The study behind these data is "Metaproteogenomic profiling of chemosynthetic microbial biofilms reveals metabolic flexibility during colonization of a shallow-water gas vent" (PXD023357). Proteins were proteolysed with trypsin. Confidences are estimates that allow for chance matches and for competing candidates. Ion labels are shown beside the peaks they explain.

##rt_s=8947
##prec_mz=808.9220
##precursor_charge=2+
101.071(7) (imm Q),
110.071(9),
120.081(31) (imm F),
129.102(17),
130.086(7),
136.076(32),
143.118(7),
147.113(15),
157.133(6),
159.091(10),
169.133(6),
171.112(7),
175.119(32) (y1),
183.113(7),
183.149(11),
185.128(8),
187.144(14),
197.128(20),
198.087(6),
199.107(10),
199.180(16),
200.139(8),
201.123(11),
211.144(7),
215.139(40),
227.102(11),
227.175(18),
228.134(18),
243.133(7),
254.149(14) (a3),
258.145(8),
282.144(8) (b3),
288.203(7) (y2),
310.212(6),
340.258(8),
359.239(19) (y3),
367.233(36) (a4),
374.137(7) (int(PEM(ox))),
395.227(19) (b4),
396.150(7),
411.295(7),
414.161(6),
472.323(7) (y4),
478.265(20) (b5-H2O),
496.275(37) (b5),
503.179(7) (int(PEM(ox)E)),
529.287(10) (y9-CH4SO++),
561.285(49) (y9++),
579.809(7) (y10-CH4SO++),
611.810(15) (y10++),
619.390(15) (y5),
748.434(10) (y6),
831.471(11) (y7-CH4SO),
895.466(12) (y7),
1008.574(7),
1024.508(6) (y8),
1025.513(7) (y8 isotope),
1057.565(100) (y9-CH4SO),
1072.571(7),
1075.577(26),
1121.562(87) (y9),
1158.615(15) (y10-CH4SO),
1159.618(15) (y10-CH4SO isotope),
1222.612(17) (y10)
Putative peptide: (pyro)-QGIITPEM(ox)EFIAIR
Chance of being right: 0.50
Next best: (pyro)-QGIITPEM(ox)EFIALR, 0.50
Precursor neutral mass: 1615.829 Da